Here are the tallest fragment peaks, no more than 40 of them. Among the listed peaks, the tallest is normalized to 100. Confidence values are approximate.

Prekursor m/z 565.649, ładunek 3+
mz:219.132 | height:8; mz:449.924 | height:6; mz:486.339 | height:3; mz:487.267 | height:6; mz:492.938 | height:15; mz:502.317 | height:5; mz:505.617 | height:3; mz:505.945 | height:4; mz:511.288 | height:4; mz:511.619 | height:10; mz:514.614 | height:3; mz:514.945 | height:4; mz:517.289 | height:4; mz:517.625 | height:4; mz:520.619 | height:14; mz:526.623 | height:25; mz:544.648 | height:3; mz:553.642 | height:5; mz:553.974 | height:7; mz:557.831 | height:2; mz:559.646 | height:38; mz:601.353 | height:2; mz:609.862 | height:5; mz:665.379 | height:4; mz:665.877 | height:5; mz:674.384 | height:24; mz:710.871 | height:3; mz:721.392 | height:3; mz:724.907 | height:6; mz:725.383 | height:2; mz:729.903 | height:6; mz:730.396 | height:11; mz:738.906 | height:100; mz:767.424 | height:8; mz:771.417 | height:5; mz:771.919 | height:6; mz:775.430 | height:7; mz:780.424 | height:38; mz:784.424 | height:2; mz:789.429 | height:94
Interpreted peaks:
219.132 y2 +TV
486.339 b4
502.317 b8²⁺
609.862 b10²⁺ +QS
674.384 b11²⁺ +E
738.906 b12²⁺ +E
789.429 b13²⁺ +T
710.871 y12-H2O²⁺
557.831 b9-NH3²⁺
601.353 b10-NH3²⁺
665.379 b11-H2O²⁺
665.877 b11-NH3²⁺
729.903 b12-H2O²⁺
730.396 b12-NH3²⁺
780.424 b13-H2O²⁺
559.646 precursor-H2O³⁺
Proposed sequence: KKTKEKFLQSEETV (confidence 90%)
Formula: C75H127N19O25; Monoisotopic mass: 1693.9251 Da; Intensity explained: 69%; Bonds covered: 6 of 13; Protein's organism: Mus musculus; Precursor neutral mass: 1693.925 Da

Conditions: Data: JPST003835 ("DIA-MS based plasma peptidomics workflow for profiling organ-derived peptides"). The sample originates from Mus musculus. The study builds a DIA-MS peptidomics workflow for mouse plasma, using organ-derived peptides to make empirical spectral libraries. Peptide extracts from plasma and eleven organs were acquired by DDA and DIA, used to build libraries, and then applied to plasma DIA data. Conditions of this sample: material: muscle; extract: endogenous peptide extract. The experiment did not involve protease digestion of the sample. Mass spectrometer: timsTOF HT.